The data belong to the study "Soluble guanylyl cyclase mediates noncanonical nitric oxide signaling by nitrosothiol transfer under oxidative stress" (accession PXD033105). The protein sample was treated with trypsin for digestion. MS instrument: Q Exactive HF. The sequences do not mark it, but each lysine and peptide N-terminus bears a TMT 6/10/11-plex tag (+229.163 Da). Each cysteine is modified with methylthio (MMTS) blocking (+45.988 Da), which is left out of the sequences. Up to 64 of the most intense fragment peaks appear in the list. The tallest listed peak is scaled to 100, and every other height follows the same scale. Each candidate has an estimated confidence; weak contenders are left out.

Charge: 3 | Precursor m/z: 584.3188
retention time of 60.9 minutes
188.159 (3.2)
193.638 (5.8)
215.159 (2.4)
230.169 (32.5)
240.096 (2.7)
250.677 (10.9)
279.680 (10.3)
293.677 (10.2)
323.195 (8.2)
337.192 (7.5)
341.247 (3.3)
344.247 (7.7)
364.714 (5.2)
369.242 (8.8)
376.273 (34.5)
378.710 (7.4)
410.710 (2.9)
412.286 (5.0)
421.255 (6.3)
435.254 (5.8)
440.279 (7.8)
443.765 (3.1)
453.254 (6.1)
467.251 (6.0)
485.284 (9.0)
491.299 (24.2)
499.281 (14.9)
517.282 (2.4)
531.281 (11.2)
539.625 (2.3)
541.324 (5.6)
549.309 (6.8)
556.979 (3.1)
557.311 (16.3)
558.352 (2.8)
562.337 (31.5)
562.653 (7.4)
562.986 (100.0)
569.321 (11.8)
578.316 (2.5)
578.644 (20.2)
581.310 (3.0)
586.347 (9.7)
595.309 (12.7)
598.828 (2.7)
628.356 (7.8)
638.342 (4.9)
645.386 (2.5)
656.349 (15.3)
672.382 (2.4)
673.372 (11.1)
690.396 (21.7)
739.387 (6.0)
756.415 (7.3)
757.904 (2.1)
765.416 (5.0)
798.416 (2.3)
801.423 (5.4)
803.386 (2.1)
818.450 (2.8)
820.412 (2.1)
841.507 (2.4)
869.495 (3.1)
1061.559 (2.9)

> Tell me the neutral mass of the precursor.
1749.935 Da, i.e. (m/z − 1.00728) × 3.

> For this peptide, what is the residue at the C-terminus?
The residue is lysine (K).

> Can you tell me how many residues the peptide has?
11 residues in total.

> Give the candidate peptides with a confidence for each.
RAESM[Oxidation]LQQADK [confident]

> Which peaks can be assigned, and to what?
562.986 -> precursor-64^3+ | 376.273 -> y1 | 230.169 -> tag ion | 562.337 -> y3 | 491.299 -> y2 | 690.396 -> y4 | 578.644 -> precursor-17^3+ | 656.349 -> b4-17 | 595.309 -> b8^2+ | 569.321 -> b3-17 | 531.281 -> b7^2+ | 673.372 -> b4 | 293.677 -> b3^2+ | 586.347 -> b3 | 440.279 -> b2-17 | 337.192 -> b4^2+ | 756.415 -> b5-64 | 467.251 -> b6^2+ | 193.638 -> b1^2+ | 801.423 -> y5-17 | 869.495 -> b6-64 | 410.710 -> b5^2+ | 1061.559 -> b7 | 558.352 -> a3 | 818.450 -> y5 | 578.316 -> precursor-18^3+ | 645.386 -> a4 | 672.382 -> y4-18 | 820.412 -> b5 | 803.386 -> b5-17